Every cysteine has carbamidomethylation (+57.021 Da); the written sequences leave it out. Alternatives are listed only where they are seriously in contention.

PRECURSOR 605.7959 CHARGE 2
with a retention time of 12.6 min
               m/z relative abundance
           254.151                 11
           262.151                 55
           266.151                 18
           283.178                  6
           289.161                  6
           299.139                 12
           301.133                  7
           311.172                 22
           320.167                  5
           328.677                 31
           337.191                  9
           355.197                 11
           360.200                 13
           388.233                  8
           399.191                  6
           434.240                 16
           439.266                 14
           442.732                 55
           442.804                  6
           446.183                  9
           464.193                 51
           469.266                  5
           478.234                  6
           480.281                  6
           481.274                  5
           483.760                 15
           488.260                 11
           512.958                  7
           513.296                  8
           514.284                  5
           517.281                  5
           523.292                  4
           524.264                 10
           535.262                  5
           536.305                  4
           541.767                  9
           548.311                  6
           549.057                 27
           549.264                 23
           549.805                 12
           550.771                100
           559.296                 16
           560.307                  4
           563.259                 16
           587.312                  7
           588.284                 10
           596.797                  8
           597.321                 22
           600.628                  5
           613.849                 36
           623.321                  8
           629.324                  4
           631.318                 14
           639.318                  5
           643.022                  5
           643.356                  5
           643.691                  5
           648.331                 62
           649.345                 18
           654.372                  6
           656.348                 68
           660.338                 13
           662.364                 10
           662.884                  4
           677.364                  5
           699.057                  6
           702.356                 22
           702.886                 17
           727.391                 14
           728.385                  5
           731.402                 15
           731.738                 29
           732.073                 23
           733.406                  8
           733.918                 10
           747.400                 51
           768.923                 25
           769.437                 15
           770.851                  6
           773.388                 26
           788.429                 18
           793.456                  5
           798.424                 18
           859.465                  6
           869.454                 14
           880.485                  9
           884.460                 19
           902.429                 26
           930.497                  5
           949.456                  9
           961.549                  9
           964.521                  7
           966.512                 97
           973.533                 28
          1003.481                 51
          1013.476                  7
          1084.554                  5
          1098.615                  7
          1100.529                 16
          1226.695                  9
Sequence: YYHVVATDSR (confidence 0.99)
PTMs: none
Calculated monoisotopic mass: 1209.5778 Da
Precursor mass error: -0.5 ppm
Bonds covered: 6 of 9
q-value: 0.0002
Measured neutral mass: 1209.577 Da
Termini: one end was not made by the enzyme
Interpreted peaks: y6 at 648.33 | y2 at 262.15 | y8 2+ at 442.73 | b3 at 464.19 | y7 at 747.40 | y5 at 549.26 | y8 at 884.46 | b4 at 563.26 | a2 at 299.14 | y9 2+ at 524.26 | b3-H2O at 446.18 | parent-H2O 2+ at 596.80

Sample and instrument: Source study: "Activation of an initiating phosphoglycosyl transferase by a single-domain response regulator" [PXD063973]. Taxon: Myxococcus xanthus DK 1622. The digest was prepared with trypsin. Which instrument and fragmentation? Orbitrap Exploris 480 and HCD.